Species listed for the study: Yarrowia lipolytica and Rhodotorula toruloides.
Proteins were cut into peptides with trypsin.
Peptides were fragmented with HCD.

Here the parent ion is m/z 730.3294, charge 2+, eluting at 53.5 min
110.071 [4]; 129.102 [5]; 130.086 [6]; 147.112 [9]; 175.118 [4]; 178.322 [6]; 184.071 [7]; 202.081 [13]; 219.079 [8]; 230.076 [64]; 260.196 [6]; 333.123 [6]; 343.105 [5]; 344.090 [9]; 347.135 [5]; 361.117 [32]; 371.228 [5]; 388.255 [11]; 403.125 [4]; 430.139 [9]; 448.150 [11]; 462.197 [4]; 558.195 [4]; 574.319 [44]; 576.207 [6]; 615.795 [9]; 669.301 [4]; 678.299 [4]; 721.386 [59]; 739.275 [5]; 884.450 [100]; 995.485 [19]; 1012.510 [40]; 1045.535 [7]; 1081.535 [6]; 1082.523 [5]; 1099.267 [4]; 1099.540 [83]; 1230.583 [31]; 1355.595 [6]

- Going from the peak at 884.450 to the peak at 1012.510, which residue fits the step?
  Between the peaks lies a gap of 128.060, matching glutamine (Q), for which the residue mass is 128.059.

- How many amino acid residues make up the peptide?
  Length: 12 residues.

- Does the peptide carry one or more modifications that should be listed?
  No modifications to list.

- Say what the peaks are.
    147.112 y_1 +K
  260.196 y_2 +L
  388.255 y_3 +Q
  574.319 y_5 +GE
  721.386 y_6 +F
  884.450 y_7 +Y
  1012.510 y_8 +Q
  1099.540 y_9 +S
  1230.583 y_10 +M
  615.795 y_10(2+)
  230.076 b_2 +ND
  361.117 b_3 +M
  448.150 b_4 +S
  576.207 b_5 +Q
  739.275 b_6 +Y
  129.102 y_1-H2O
  130.086 y_1-NH3
  371.228 y_3-NH3
  995.485 y_8-NH3
  1081.535 y_9-H2O
  1082.523 y_9-NH3
  343.105 b_3-H2O
  344.090 b_3-NH3
  430.139 b_4-H2O
  558.195 b_5-H2O
  202.081 a_2
  333.123 a_3
  219.079 int(MS)
  347.135 int(MSQ)
  462.197 int(FGEQ)

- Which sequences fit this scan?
  NDMSQYFGEQLK
Posterior probability: 99%

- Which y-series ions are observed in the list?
  y1, y2, y3, y5, y6, y7, y8, y9 and y10.